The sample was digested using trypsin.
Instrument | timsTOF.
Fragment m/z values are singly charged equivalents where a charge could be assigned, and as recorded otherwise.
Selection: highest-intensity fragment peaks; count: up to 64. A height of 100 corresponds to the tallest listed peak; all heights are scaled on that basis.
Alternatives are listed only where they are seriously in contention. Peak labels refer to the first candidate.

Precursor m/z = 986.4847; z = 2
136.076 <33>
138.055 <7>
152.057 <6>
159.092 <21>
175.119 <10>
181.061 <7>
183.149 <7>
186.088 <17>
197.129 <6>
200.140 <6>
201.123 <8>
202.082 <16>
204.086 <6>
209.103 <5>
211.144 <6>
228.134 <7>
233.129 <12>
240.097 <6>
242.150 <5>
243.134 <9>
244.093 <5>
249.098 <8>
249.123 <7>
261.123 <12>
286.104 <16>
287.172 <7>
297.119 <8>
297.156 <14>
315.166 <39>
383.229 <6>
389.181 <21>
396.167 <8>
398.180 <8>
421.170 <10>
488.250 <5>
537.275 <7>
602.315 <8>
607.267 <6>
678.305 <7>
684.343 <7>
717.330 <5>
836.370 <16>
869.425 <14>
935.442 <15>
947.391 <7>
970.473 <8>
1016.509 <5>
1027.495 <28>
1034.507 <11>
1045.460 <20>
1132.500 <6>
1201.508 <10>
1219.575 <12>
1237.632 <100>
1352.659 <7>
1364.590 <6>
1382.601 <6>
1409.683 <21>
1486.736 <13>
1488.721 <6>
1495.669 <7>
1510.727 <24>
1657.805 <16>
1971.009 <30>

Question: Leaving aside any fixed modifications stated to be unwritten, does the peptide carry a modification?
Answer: None to report.

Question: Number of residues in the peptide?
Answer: 18 amino acid residues.

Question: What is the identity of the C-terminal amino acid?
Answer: It is arginine (R).

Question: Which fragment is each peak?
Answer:
1237.632	y11
315.166	b3
1027.495	y9
1510.727	y14
1409.683	y13
186.088	internal GQ
1657.805	y15
202.082	b2
869.425	y7
297.156	b3-H2O
421.170	internal FTGD
175.119	y1
201.123	internal SL
970.473	y8
249.123	internal FT
537.275	y4
1352.659	y12
183.149	internal PL-CO
287.172	a3
684.343	y5
211.144	internal PL

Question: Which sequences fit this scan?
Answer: NSLFTGDPLGTGQFSFQR (high)

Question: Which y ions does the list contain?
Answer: y1, y4, y5, y7, y8, y9, y11, y12, y13, y14 and y15.